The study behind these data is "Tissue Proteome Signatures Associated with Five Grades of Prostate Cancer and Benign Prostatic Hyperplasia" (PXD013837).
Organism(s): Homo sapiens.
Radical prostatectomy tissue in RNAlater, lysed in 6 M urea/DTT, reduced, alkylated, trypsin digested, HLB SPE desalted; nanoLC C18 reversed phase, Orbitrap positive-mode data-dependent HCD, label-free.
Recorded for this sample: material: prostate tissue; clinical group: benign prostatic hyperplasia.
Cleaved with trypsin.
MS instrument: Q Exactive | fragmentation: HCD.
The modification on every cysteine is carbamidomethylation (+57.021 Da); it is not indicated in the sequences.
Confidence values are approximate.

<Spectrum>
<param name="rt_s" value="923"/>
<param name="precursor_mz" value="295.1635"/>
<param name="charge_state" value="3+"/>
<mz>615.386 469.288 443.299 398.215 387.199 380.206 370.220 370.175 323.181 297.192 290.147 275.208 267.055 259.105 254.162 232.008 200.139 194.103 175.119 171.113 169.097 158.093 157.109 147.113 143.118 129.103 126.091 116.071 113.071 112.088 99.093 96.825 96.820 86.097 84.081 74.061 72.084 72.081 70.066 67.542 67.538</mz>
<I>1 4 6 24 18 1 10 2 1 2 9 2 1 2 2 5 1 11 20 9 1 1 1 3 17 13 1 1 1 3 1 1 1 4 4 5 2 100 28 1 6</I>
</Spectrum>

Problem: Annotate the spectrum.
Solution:
m/z 175.119: y1 +R
m/z 290.147: y2 +D
m/z 387.199: y3 +P
m/z 194.103: y3^2
m/z 254.162: b2 +RP
m/z 398.215: b4 +SG
m/z 157.109: y1-H2O
m/z 158.093: y1-NH3
m/z 370.175: y3-NH3
m/z 323.181: b3-H2O
m/z 380.206: b4-H2O
m/z 370.220: a4
m/z 70.066: P immonium
m/z 72.081: V immonium
m/z 112.088: R-NH3 immonium

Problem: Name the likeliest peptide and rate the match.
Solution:
- RPSGVPDR 0.99

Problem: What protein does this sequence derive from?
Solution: Immunoglobulin lambda-1 light chain (P0DOX8), residues 56 to 63 (shared; other genes: 7).

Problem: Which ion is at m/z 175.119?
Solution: Peak m/z 175.119 -> y1: the last residue (R), charge 1+.